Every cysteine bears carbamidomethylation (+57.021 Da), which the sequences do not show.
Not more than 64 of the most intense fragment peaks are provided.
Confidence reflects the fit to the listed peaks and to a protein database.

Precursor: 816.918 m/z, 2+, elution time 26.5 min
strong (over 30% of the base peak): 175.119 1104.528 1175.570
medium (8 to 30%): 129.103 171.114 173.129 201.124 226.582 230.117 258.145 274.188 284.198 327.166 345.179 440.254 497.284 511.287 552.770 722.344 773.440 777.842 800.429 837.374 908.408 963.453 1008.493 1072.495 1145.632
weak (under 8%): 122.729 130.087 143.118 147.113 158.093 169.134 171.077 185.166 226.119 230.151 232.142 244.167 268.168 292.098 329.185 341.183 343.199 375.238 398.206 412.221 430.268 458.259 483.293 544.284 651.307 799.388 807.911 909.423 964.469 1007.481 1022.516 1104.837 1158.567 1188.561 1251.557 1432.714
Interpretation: TVSGIAPVADASSSQSR (firm)
Modifications: none
Monoisotopic mass: 1631.8115 Da
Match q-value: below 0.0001
Residues the ladder does not order: T1-V2, S3-G4, S12-S16
Annotated peaks:
int GI-CO 143.118
y1-NH3+ 158.093
int GI 171.114
a2+ 173.129
y1+ 175.119
b2+ 201.124
int SGI 258.145
int APV 268.168
b4-H2O+ 327.166
int SGIA 329.185
b4+ 345.179
a5+ 430.268
b5-H2O+ 440.254
b5+ 458.259
b6-H2O+ 511.287
y11++ 552.770
y6+ 651.307
y7+ 722.344
p-H2O++ 807.911
y8+ 837.374
y9+ 908.408
y10+ 1007.481
y11+ 1104.528
y12+ 1175.570
y15+ 1432.714

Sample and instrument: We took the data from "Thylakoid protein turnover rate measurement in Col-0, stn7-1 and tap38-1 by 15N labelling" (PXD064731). Sampled organism(s): Arabidopsis thaliana. Sample details: strain: Col-0; genotype: wild type; treatment: 15N metabolic labelling. The protease here was trypsin. Tandem mass spectra were obtained on Orbitrap Exploris 240 by means of HCD fragmentation.